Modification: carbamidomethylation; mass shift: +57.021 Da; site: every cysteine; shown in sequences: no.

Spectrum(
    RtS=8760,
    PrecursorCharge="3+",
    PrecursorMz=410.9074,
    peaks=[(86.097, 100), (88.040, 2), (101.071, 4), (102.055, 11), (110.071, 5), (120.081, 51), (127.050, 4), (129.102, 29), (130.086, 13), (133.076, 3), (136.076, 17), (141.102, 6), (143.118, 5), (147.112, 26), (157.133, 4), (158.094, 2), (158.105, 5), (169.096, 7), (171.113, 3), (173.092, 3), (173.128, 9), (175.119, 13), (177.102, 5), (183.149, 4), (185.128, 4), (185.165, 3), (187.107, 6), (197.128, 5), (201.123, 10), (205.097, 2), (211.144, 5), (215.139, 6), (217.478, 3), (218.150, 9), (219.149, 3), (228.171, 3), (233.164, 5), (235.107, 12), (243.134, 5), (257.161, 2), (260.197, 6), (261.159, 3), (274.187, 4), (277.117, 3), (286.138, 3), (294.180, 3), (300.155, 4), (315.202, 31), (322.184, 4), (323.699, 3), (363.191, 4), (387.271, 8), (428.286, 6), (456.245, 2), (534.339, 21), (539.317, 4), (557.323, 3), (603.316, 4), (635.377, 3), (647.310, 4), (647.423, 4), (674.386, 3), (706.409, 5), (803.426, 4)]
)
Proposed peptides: {"VKLEGFELPAK": "99%"}
Formula: C58H95N13O16
Mass error: -1.3 ppm
Marked peaks:
147.112 → y1
218.150 → y2
315.202 → y3
158.105 → y3 2+
428.286 → y4
557.323 → y5
228.171 → b2
674.386 → b6
803.426 → b7
129.102 → y1-H2O
130.086 → y1-NH3
201.123 → y2-NH3
539.317 → y5-H2O
211.144 → b2-NH3
141.102 → internal-PA-CO
169.096 → internal-PA
177.102 → internal-GF-CO
205.097 → internal-GF
215.139 → internal-LE-CO
243.134 → internal-LE
277.117 → internal-FE
300.155 → internal-LEG
86.097 → immonium L/I
102.055 → immonium E
120.081 → immonium F
Likely interfering peptide: GDIFLVR, charge 2, m/z 410.24; its peaks: y1 175.119, y2 274.187, b3 286.138, y3 387.271, y4 534.339, y5 647.423

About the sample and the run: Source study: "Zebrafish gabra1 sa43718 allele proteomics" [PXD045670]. Organism of origin: Danio rerio. TCA precipitation, PreOmics iST tryptic digestion, C18 nanoLC (180 min gradient), Q Exactive Plus DDA top10 positive mode, label-free spectral counts. The proteins were cleaved with trypsin.